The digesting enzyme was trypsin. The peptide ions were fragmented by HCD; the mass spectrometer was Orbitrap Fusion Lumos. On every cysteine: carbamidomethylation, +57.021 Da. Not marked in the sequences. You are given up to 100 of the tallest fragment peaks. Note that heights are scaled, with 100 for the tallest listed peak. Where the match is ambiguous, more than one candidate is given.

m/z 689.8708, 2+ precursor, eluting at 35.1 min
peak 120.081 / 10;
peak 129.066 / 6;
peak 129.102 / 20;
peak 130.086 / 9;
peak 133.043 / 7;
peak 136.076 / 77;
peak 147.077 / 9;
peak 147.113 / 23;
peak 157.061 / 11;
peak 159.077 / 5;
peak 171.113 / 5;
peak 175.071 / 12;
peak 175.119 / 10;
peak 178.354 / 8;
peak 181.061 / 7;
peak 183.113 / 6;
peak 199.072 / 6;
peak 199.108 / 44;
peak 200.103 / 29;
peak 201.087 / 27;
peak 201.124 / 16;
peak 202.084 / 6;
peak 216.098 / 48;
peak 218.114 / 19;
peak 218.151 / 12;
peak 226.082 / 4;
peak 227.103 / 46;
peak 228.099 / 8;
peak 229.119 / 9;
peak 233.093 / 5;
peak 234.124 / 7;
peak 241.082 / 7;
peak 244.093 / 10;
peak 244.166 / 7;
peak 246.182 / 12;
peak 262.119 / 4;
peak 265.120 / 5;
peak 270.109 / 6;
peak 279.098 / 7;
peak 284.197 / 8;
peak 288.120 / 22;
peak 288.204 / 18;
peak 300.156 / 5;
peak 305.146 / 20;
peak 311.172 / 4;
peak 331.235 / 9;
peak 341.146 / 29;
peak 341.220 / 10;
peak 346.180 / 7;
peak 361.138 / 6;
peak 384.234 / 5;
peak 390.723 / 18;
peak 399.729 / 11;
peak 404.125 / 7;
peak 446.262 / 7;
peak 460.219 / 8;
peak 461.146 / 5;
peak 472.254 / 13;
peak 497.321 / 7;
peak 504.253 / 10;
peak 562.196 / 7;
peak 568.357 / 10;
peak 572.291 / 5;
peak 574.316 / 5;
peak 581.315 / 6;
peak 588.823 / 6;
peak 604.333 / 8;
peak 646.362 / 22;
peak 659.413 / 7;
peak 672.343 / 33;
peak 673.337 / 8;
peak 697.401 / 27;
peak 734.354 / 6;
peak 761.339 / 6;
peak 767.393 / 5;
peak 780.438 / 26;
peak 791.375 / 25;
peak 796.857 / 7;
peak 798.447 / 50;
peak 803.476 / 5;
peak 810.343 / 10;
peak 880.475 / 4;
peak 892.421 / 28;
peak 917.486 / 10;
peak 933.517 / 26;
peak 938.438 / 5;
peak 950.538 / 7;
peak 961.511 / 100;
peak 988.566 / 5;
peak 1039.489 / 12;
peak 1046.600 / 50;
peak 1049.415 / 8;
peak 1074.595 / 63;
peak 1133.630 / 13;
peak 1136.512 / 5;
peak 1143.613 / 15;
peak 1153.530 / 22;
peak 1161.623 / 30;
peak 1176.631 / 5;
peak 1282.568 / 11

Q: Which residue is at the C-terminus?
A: It is alanine (A).

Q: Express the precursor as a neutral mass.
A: The m/z less the proton mass (1.00728), all multiplied by 2, is 1377.727 Da.

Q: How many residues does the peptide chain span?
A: Its length is 12 residues.

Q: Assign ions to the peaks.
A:
mz,ion
218.114,y2 +QA
305.146,y3 +S
384.234,b3 +RVQ
497.321,b4 +L
568.357,b5 +A
697.401,b6 +E
798.447,b7 +T
399.729,b7++
961.511,b8 +Y
1074.595,b9 +L
1161.623,b10 +S
581.315,b10++
200.103,y2-H2O
201.087,y2-NH3
288.120,y3-NH3
780.438,b7-H2O
390.723,b7-H2O++
472.254,b8-H2O++
1143.613,b10-H2O
933.517,a8
1046.600,a9
1133.630,a10
341.220,internal VQL
136.076,imm. Y

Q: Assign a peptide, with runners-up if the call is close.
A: RVQLAETYLSQA
Match confidence: 99%

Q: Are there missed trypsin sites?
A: 1 found, after R1.